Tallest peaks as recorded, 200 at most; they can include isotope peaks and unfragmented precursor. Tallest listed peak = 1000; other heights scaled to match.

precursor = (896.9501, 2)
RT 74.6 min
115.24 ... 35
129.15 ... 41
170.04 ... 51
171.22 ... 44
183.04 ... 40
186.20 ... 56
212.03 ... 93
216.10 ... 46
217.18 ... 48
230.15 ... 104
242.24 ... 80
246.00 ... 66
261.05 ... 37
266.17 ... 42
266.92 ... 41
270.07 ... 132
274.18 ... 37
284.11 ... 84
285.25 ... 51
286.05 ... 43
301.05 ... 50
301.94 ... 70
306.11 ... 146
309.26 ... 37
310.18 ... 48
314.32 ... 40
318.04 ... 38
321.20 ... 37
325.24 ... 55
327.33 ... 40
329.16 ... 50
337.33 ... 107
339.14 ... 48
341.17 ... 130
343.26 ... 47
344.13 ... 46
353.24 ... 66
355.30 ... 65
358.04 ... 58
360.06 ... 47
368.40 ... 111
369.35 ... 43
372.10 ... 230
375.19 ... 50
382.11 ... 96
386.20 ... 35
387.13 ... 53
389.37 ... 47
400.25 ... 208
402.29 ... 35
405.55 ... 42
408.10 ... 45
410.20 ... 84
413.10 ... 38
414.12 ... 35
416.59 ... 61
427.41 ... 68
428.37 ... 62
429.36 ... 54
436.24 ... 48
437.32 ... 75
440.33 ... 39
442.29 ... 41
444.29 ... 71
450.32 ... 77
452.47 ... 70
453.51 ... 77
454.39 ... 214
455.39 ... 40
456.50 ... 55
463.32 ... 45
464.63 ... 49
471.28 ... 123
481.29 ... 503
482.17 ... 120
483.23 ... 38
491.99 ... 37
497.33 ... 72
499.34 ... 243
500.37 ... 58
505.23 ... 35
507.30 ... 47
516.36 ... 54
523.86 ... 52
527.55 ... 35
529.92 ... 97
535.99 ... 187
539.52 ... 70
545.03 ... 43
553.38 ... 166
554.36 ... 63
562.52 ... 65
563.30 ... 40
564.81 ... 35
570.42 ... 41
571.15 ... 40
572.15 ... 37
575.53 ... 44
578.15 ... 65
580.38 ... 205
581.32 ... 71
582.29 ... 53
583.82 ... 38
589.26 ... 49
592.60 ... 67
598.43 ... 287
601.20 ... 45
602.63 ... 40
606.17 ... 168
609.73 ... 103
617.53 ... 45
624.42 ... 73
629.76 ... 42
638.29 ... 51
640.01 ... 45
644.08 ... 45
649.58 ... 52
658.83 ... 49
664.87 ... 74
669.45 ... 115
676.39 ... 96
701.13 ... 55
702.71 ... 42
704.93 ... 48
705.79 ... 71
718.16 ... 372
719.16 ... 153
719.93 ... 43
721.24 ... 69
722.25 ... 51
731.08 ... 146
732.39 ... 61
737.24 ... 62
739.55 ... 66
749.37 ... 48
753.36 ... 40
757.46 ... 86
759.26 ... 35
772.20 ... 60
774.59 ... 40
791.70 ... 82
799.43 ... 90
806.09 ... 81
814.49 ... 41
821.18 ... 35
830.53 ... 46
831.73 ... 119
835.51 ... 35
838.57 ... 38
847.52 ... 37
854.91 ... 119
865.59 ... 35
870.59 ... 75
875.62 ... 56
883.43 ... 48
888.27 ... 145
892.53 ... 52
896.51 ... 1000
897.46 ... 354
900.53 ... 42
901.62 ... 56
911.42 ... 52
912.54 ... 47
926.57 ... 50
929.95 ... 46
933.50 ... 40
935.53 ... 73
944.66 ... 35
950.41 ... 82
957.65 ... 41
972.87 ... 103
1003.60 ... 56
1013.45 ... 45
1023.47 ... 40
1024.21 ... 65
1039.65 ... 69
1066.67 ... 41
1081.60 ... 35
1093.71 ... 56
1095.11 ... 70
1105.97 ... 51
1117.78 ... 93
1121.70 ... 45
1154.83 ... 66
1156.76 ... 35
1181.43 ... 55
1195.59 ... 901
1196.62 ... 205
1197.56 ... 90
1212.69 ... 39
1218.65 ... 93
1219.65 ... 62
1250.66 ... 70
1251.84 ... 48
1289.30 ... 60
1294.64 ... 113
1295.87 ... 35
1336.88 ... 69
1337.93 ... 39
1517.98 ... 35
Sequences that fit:
  AGTGLVVPYTLDANDMR (0.99)
Modifications: none
Formula: C77H125N21O26S
Calculated mass: 1791.8825 Da
Matched intensity: 23%
Bond coverage: 9 of 16
Order taken from the database: A1-G2, G4-L5, P8-Y9, T10-L11, A13-D15, M16-R17
Annotation: 1195.59 y10, 481.29 b6-H2O, 598.43 b7, 499.34 b6, 400.25 b5, 1196.62 y10 13C, 580.38 b7-H2O, 606.17 y5, 306.11 y2, 888.27 precursor-H2O++, 471.28 a6, 482.17 b6-H2O 13C, 1294.64 y11, 230.15 b3, 935.53 y8, 581.32 b7-H2O 13C, 721.24 y6, 500.37 b6 13C, 129.15 b2, 570.42 a7

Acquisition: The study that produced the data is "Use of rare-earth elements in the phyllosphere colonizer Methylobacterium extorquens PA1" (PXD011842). The origin of the sample is Methylorubrum extorquens PA1. Experimental condition: strain: PA1; material: bacterial cells. Proteolysis: trypsin. Peptides were fragmented with HCD and the spectra were recorded on Orbitrap Fusion. Fragment tolerance: 0.5 m/z.